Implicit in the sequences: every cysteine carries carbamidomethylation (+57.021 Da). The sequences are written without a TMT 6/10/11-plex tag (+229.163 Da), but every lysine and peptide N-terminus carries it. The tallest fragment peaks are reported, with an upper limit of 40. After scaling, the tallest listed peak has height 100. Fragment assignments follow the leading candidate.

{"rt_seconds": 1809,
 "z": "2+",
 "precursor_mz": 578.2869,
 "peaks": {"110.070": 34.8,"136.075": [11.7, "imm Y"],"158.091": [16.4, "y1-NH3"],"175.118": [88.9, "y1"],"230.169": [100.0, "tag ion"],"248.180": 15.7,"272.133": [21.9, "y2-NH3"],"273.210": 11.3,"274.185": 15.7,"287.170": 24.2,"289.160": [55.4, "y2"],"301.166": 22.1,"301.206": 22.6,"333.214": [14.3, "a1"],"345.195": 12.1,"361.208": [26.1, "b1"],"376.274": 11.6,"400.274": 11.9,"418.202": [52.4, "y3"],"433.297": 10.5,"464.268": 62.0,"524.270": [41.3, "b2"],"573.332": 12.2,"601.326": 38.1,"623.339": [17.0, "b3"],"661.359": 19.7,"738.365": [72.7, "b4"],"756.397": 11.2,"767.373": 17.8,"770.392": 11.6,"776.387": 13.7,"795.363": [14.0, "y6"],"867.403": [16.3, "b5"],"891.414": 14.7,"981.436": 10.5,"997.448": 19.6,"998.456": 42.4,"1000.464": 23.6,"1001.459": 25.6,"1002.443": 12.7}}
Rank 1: MYVDENR (prob. 0.99)
Modifications: only the fixed ones | Error: -0.0 ppm | Explained intensity: 51% | Measured neutral mass: 1154.559 Da

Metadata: Species listed for the study: Homo sapiens and Mus musculus. The digest was prepared with trypsin. Fragmentation mode: HCD.